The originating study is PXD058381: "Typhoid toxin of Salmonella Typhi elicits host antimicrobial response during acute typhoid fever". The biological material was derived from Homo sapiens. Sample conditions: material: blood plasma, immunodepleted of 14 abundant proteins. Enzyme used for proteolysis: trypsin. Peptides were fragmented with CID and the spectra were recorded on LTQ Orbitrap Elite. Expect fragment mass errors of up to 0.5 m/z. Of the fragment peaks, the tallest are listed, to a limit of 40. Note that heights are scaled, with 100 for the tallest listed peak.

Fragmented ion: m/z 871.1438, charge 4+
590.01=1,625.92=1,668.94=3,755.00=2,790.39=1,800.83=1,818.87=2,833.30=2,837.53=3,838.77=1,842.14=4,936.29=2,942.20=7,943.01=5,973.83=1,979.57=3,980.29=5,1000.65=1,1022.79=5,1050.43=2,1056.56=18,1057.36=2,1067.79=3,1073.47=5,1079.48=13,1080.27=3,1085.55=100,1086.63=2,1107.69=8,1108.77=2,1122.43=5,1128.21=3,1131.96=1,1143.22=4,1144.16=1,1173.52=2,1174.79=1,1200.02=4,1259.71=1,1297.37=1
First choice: VQSTELC[Carbamidomethyl]AGHLAGGTDSC[Carbamidomethyl]QGDSGGPLVC[Carbamidomethyl]FEKDK selected as M+1
Certainty: 85%
Mods: carbamidomethylation on C7, carbamidomethylation on C18 and carbamidomethylation on C28 | Calculated mass: 3479.5392 Da | Protein: Plasminogen (PLG, P00747) | Location: 739-771 | Organism: Homo sapiens | Precursor neutral mass: 3480.546 Da (M+1 peak)
Annotated peaks: y12^2+ = 668.94, y14^2+ = 755.00, y28^3+ = 979.57, y30^3+ = 1056.56, y31^3+ = 1085.55, y22^2+ = 1143.22